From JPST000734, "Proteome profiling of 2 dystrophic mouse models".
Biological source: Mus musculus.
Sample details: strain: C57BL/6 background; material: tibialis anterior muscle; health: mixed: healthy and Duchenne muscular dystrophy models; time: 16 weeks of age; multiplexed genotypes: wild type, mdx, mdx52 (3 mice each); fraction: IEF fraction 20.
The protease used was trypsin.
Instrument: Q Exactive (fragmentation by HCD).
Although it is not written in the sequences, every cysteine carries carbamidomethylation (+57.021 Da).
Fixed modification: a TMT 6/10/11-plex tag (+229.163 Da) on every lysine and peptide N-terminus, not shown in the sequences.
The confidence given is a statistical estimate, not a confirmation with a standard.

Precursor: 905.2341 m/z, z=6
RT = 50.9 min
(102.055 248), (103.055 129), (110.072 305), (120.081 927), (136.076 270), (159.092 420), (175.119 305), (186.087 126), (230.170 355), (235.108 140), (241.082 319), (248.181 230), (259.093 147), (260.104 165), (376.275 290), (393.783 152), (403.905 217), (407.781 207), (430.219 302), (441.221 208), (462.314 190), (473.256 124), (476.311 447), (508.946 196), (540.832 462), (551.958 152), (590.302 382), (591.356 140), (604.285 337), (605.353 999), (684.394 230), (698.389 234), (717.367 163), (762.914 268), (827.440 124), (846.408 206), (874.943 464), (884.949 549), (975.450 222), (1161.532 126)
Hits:
1) KQVHEEWEEDFEEGQEYYEREEGYDEGEEEWEEIYHER (good)
Mods: only the fixed ones
Molecular formula: C233[13C]8H331N55[15N]2O87
Bonds covered: 15 of 37
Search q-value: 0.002
Protein match: Titin (Ttn, A2ASS6)
Species: Mus musculus
Neutral mass: 5425.361 Da
Order not fixed by the main ion series: K1-V3, F11-E30, H36-E37
Peaks accounted for:
(102.055 248) "imm(E)", (103.055 129) "none", (110.072 305) "imm(H)", (120.081 927) "imm(F)", (136.076 270) "imm(Y)", (159.092 420) "imm(W)", (175.119 305) "y1+", (186.087 126) "int. GQ", (230.170 355) "cleaved tag", (235.108 140) "none", (241.082 319) "int. EE-H2O", (248.181 230) "none", (259.093 147) "int. EE", (260.104 165) "none", (376.275 290) "none", (393.783 152) "none", (403.905 217) "b6+++", (407.781 207) "b3++", (430.219 302) "none", (441.221 208) "y3+", (462.314 190) "none", (473.256 124) "none", (476.311 447) "b4++", (508.946 196) "b8+++", (540.832 462) "b5++", (551.958 152) "b9+++", (590.302 382) "b10+++", (591.356 140) "none", (604.285 337) "y4+", (605.353 999) "b6++", (684.394 230) "none", (698.389 234) "b7++", (717.367 163) "y5+", (762.914 268) "b8++", (827.440 124) "b9++", (846.408 206) "y6+", (874.943 464) "none", (884.949 549) "b10++", (975.450 222) "y7+", (1161.532 126) "y8+"